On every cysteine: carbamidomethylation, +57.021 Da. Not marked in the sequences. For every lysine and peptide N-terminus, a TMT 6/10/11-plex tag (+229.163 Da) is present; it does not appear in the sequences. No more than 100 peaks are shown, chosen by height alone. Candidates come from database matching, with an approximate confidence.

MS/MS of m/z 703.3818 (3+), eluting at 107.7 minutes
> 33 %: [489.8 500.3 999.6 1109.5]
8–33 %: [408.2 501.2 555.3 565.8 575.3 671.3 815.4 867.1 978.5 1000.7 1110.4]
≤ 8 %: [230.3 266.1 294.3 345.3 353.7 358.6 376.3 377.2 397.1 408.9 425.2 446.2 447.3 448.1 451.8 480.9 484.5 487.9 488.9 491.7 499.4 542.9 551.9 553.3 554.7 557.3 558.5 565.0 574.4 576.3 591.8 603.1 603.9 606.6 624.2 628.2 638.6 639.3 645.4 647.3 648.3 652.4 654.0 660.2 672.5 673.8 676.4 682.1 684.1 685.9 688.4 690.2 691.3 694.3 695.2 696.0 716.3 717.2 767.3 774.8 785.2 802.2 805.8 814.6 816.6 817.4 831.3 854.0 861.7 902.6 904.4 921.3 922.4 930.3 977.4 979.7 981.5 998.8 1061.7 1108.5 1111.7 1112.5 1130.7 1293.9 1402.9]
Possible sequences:
- TEANAVYMPPVMQAK | near certain, 99%
Chemical formula: C88[13C]8H156N20[15N]2O26S2
Error: +1.1 ppm
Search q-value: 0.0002
Species: Paratrimastix pyriformis
Residues the ladder does not order: T1-N4, P10-M12
Explained peaks: 376.3 y1, 447.3 y2, 575.3 y3, 902.6 y6, 999.6 y7, 500.3 y7^2, 1130.7 y8, 565.8 y8^2, 647.3 y9^2, 645.4 b4, 716.3 b5, 358.6 b5^2, 815.4 b6, 408.2 b6^2, 978.5 b7, 489.8 b7^2, 1109.5 b8, 555.3 b8^2, 603.9 b9^2, 767.3 b12^2, 867.1 b14^2, 377.2 y1 isotope, 448.1 y2 isotope, 576.3 y3 isotope, 717.2 b5 isotope, 816.6 b6 isotope, 979.7 b7 isotope, 1000.7 y7 isotope, 1110.4 b8 isotope

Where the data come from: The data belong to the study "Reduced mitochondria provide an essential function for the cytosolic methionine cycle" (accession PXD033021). Organism of origin: Paratrimastix pyriformis. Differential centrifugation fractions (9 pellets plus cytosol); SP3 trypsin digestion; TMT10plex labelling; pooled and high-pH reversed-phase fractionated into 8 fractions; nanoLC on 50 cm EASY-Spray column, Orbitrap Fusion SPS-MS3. The sample: material: cells; tmt channels: differential centrifugation subcellular fractions (LOPIT). Digested with trypsin. Measured on Orbitrap Fusion (CID). Fragments were measured at unit resolution, so match them within 0.5 m/z.